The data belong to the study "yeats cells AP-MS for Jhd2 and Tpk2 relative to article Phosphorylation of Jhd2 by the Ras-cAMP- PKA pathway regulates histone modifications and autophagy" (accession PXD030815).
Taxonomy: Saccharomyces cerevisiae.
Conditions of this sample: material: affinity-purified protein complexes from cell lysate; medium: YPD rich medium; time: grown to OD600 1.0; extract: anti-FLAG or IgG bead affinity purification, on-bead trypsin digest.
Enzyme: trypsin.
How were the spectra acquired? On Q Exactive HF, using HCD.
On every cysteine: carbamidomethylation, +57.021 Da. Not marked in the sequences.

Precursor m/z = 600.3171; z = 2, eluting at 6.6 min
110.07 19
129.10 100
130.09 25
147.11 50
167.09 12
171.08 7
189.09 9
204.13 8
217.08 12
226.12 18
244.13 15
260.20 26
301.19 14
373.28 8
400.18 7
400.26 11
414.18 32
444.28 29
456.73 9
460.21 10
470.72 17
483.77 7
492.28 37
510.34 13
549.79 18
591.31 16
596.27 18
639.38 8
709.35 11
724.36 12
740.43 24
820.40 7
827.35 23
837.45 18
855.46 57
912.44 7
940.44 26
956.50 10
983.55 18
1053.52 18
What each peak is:
mz,ion
110.07,immonium H
129.10,y1-H2O
130.09,y1-NH3
147.11,y1
189.09,a2
217.08,b2
244.13,int. DK
260.20,y2
373.28,y3
414.18,b7^2
460.21,b4
470.72,b8^2
483.77,y8-NH3^2
492.28,y8^2
510.34,y4
549.79,y9^2
591.31,prec-H2O^2
639.38,y5
740.43,y6
827.35,b7
837.45,y7-H2O
855.46,y7
912.44,a8
940.44,b8
983.55,y8
1053.52,b9
Shortlist:
* TDKDTEHLIK, 99%
Modifications: none | Precursor mass error: +0.2 ppm | Share of listed intensity explained: 78% | Bonds covered: 9 of 9 | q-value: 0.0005 | Protein: UTP--glucose-1-phosphate uridylyltransferase (UGP1, P32861) | Residues: 163-172 | Organism: Saccharomyces cerevisiae | Precursor neutral mass: 1198.620 Da | Specificity: one end was not made by the enzyme